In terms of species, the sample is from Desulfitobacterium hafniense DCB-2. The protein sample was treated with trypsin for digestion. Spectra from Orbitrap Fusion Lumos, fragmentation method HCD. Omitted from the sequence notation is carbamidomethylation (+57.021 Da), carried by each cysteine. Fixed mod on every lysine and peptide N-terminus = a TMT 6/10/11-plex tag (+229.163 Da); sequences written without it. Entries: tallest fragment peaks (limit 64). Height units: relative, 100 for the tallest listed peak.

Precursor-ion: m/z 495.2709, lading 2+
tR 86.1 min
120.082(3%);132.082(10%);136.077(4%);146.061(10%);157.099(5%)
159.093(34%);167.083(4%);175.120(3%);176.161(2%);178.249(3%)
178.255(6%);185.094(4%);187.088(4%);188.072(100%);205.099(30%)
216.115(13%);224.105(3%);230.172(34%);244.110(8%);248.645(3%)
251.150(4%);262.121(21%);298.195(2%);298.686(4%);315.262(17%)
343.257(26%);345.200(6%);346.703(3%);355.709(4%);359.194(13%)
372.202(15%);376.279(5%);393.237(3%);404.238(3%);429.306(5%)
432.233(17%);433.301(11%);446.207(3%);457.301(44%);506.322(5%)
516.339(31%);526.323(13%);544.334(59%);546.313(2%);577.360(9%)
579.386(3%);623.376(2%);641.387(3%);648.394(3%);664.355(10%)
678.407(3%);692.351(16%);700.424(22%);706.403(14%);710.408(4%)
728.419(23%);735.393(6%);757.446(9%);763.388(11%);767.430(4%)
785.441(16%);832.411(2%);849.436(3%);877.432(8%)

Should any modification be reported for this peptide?
The answer is no.

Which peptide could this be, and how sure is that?
INSPSGW, probability 0.99

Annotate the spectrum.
[(544.334, "b3"), (457.301, "b2"), (159.093, "W immonium"), (230.172, "whole tag"), (516.339, "a3"), (205.099, "y1"), (343.257, "b1"), (728.419, "b5"), (700.424, "a5"), (262.121, "y2"), (315.262, "a1"), (785.441, "b6"), (526.323, "b3-H2O"), (757.446, "a6"), (244.110, "y2-H2O"), (429.306, "a2"), (157.099, "int SP-CO"), (187.088, "y1-H2O"), (167.083, "int SP-H2O"), (185.094, "int SP"), (767.430, "b6-H2O"), (710.408, "b5-H2O"), (446.207, "y4"), (641.387, "b4"), (623.376, "b4-H2O")]

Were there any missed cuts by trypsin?
No.

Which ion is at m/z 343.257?
Assignment for m/z 343.257: b1, i.e. the first residue (I), charge 1+.

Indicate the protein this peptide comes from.
Sulfite reductase, dissimilatory-type alpha subunit (Dhaf_0252, B8G0Q1), residues 89 to 95.

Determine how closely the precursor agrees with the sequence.
Referenced to the computed m/z of 495.2663, the error is +9.2 ppm.